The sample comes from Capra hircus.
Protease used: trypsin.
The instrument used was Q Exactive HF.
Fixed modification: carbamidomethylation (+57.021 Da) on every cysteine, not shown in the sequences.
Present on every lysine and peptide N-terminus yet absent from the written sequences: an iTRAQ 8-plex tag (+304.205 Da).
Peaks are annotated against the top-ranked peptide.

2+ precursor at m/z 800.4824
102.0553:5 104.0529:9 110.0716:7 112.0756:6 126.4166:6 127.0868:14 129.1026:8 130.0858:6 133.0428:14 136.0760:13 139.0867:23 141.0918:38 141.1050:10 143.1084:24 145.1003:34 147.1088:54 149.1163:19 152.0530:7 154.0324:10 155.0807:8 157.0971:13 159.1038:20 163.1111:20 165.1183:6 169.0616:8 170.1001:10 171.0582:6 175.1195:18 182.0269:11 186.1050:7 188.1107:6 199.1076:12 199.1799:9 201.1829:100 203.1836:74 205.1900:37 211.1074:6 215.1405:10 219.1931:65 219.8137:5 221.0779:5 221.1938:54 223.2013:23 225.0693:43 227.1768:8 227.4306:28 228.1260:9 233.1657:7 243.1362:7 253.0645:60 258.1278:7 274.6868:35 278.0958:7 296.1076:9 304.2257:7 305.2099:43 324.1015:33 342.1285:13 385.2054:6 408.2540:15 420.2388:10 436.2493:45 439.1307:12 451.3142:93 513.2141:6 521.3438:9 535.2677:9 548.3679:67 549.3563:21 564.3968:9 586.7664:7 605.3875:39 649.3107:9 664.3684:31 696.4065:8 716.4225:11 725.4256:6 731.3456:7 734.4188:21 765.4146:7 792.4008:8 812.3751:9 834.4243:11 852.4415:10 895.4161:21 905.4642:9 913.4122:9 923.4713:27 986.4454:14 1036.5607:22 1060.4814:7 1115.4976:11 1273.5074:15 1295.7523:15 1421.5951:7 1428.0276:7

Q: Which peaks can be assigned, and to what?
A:
y1+ +K	451.3142
y2+ +L	564.3968
b1+ +M	436.2493
b3+ +LD	664.3684
b4+ +T	765.4146
b5+ +S	852.4415
b6+ +A	923.4713
b7+ +L	1036.5607
b5-H2O+	834.4243
b6-H2O+	905.4642
a1+	408.2540
a2+	521.3438
imm M	104.0529
intact tag	305.2099

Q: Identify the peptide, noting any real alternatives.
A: MLDTSALLK, confident, 99%

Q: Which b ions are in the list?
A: b1, b3, b4, b5, b6 and b7.

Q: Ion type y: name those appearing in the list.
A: y1 and y2.

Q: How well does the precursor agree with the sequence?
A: Calculation gives m/z 800.4836, hence an error of -1.5 ppm.